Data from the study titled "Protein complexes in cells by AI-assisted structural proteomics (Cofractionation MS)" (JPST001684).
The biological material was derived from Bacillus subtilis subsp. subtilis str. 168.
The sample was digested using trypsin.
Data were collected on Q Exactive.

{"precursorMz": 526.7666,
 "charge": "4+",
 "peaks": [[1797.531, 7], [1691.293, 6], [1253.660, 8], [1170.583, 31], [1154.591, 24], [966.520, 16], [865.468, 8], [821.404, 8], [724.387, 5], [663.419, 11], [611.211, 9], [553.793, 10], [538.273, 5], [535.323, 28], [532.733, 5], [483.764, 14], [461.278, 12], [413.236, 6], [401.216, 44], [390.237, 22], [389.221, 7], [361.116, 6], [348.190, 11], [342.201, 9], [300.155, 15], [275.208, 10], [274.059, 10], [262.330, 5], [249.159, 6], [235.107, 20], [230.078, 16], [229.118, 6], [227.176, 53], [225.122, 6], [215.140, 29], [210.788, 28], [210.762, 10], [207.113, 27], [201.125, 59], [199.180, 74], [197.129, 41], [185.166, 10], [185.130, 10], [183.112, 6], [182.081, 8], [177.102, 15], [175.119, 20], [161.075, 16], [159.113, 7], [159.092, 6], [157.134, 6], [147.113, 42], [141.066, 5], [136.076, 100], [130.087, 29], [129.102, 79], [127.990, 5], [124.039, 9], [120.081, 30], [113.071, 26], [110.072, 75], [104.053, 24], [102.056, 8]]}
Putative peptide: ILYAMNDLGM[Oxidation]TSDKPYKK
Estimated probability: 50%
Other candidates: ILYAM[Oxidation]NDLGMTSDKPYKK (confidence 50%)
The fragments leave the site open.
Source protein: DNA gyrase subunit A (gyrA, P05653) | Position in protein: 49-66 | Organism: Bacillus subtilis
Identified fragments, taking the likeliest candidate:
- 136.076: immonium Y
- 129.102: y1-18
- 199.180: a2
- 227.176: b2
- 147.113: y1
- 1170.583: y10
- 130.087: y1-17
- 535.323: y4
- 104.053: immonium M
- 390.237: b3
- 966.520: y8
- 483.764: y8^2+
- 461.278: b4
- 348.190: int(LYA)
- 663.419: y5
- 275.208: y2
- 865.468: y7
- 389.221: int(KPY)
- 361.116: int(MND)